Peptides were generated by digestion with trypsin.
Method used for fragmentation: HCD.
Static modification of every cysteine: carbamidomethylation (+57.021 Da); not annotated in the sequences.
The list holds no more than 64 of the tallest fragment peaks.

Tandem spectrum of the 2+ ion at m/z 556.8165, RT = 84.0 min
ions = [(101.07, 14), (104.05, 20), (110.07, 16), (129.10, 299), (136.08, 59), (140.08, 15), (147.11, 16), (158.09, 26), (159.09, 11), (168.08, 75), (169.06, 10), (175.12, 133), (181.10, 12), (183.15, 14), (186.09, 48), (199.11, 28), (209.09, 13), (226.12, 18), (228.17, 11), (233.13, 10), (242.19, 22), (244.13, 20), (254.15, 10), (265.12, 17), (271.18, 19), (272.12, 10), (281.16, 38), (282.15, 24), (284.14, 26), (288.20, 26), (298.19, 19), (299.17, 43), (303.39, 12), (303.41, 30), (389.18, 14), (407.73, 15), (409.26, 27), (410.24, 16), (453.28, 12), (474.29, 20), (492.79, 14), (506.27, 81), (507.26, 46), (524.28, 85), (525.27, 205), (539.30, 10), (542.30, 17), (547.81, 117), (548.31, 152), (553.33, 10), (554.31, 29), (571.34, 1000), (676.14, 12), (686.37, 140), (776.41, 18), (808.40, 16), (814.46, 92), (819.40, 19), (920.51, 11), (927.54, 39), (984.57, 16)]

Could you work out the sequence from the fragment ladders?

Precursor m/z = 556.8165, charge = 2+, neutral mass = 1111.618 Da.

y ions, from the C-terminus, starting at water plus a proton (19.018):
y1 175.12: +156.10 = R
y2 288.20: +113.08 = L/I
y3 474.29: +186.09 = W
y4 571.34: +97.05 = P
y5 686.37: +115.03 = D
y6 814.46: +128.09 = K
y7 927.54: +113.08 = L/I
y8 984.57: +57.03 = G
Delta mass, final y ion to intact peptide (MH+): 128.06 = Q

b series, N-terminal end first, starting from the mass of a proton (1.007):
b2 186.09: +185.08 = maybe A + N, or G + Q; order not shown
b3 299.17: +113.08 = L/I
b5 542.30: +243.13 = maybe D + K, or R + S; order not shown

Match = QGLKDPWLR, mass (calc.) = 1111.614 Da. The masses do not tell L from I, so that choice is not read from the ladders.

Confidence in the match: high, 99%
Peak annotations:
* 101.07 = a1
* 158.09 = a2
* 159.09 = Imm-W
* 168.08 = b2-H2O
* 169.06 = b2-NH3
* 175.12 = y1
* 186.09 = b2
* 242.19 = internal LK
* 244.13 = internal KD
* 271.18 = a3
* 281.16 = b3-H2O
* 282.15 = b3-NH3
* 284.14 = internal PW
* 288.20 = y2
* 299.17 = b3
* 407.73 = y6++
* 409.26 = b4-H2O
* 410.24 = b4-NH3
* 474.29 = y3
* 492.79 = y8++
* 524.28 = b5-H2O
* 525.27 = b5-NH3
* 542.30 = b5
* 547.81 = prec-H2O++
* 548.31 = prec-NH3++
* 553.33 = y4-H2O
* 554.31 = y4-NH3
* 571.34 = y4
* 686.37 = y5
* 808.40 = b7-NH3
* 814.46 = y6
* 920.51 = b8-H2O
* 927.54 = y7
* 984.57 = y8